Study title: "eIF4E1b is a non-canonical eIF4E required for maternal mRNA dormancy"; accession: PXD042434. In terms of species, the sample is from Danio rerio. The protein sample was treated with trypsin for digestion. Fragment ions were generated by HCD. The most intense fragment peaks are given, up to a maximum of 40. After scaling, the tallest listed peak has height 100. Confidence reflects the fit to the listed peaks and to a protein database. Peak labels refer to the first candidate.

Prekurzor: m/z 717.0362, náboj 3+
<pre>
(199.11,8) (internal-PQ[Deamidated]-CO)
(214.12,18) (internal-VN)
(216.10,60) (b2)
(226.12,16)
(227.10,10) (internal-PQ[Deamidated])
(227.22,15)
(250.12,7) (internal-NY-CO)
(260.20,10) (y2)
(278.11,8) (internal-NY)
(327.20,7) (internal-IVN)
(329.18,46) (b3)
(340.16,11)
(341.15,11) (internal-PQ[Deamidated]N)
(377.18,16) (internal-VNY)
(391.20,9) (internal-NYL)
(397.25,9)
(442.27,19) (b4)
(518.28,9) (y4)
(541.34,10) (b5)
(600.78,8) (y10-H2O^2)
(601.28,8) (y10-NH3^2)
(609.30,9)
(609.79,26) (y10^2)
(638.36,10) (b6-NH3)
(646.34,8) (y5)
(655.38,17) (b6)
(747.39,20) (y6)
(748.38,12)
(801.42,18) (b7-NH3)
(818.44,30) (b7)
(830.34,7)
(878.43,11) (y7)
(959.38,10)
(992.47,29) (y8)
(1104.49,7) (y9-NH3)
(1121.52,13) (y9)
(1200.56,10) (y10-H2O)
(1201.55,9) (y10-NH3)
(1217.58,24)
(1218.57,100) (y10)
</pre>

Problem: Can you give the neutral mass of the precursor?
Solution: 2148.087 Da = 3 × (m/z − 1.00728).

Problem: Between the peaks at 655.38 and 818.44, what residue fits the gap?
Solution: The distance between the peaks is 163.06, which fits the residue mass of tyrosine (Y), 163.06.

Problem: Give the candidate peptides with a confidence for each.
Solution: TNLIVNYLPQ[Deamidated]NMTQEELK, probable or TNLIVNYLPQN[Deamidated]MTQEELK, outside chance
The site of the modification is ambiguous.